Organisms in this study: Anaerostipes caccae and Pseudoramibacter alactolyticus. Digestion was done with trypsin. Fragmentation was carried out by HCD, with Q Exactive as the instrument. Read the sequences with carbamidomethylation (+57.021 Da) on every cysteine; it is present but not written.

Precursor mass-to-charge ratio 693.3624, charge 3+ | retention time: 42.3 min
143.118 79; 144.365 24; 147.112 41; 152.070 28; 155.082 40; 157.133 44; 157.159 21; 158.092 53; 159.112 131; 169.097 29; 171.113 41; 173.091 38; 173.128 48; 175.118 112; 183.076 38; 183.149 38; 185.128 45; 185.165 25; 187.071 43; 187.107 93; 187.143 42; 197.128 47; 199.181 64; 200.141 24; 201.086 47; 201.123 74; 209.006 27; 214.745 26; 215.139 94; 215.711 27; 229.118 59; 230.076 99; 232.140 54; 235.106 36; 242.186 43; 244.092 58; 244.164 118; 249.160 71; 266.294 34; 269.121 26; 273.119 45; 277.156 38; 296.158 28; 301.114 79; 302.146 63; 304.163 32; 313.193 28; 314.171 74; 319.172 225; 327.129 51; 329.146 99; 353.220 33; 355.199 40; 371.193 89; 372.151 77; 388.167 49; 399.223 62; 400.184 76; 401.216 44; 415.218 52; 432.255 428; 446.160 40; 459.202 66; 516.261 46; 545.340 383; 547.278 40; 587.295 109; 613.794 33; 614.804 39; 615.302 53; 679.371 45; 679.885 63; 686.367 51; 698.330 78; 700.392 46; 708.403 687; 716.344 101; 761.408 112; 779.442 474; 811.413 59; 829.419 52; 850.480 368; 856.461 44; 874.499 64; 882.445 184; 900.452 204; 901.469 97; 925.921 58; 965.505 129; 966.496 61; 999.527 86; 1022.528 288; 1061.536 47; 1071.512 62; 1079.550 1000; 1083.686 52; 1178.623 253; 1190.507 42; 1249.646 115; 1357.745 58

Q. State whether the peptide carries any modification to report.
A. Modifications to report: none.

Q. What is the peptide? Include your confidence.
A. EALKNCLAVGGDAAYLISGR (99%)

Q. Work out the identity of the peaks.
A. 143.118 = int(AV-CO) | 157.133 = int(AL-CO) | 158.092 = y1-NH3+ | 171.113 = int(AV) | 173.091 = a2+ | 173.128 = int(IS-CO) | 175.118 = y1+ | 183.076 = b2-H2O+ | 185.128 = int(AL) | 187.071 = int(DA) | 201.086 = b2+ | 201.123 = int(IS) | 230.076 = int(GGD) | 232.140 = y2+ | 235.106 = int(AY) | 242.186 = int(LK) | 244.092 = int(GDA) | 249.160 = int(YL-CO) | 277.156 = int(YL) | 296.158 = b3-H2O+ | 301.114 = int(GGDA) | 302.146 = y3-NH3+ | 314.171 = b3+ | 319.172 = y3+ | 329.146 = int(VGGD) | 388.167 = int(NCL) | 415.218 = b7++ | 432.255 = y4+ | 459.202 = int(NCLA) | 516.261 = int(LKNC) | 545.340 = y5+ | 614.804 = b12++ | 615.302 = b12++ iso1 | 698.330 = b6-H2O+ | 708.403 = y6+ | 716.344 = b6+ | 779.442 = y7+ | 811.413 = b7-H2O+ | 829.419 = b7+ | 850.480 = y8+ | 882.445 = b8-H2O+ | 900.452 = b8+ | 965.505 = y9+ | 966.496 = y19-NH3++ | 999.527 = b9+ | 1022.528 = y10+ | 1061.536 = y11-H2O+ | 1079.550 = y11+ | 1178.623 = y12+ | 1249.646 = y13+